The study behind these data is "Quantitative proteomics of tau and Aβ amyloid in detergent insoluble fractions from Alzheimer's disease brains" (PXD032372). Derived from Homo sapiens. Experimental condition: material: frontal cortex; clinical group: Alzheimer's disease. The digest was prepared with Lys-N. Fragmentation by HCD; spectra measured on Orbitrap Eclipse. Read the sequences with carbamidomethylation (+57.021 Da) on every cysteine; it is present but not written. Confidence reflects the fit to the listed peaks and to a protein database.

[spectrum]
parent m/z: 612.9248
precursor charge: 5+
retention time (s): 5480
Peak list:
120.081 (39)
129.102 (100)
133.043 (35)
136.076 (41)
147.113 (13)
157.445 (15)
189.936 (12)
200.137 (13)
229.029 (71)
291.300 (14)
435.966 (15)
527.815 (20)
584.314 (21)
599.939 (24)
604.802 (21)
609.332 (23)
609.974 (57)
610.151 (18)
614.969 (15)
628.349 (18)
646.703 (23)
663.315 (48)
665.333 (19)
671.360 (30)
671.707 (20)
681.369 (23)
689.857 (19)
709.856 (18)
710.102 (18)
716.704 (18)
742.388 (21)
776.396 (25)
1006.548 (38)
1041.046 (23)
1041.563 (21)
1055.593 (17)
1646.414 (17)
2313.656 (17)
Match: KRVTQILQSPAFREDLECLIQEQMK - 90%
Precursor error: -0.7 ppm
Source protein: Gamma-adducin (ADD3, Q9UEY8)
Position in protein: 56-80
Neutral mass: 3059.588 Da
Residues whose order the peaks leave open: K1-S9, P10-L16, C18-L19, Q21-M24
Peak annotations: {"120.081": "imm. F", "129.102": "y1-H2O", "133.043": "imm. C(cam)", "147.113": "y1", "527.815": "b9^2", "609.332": "parent-H2O^5", "628.349": "b16^3", "663.315": "y5", "671.360": "b17^3", "776.396": "y6", "1006.548": "b17^2"}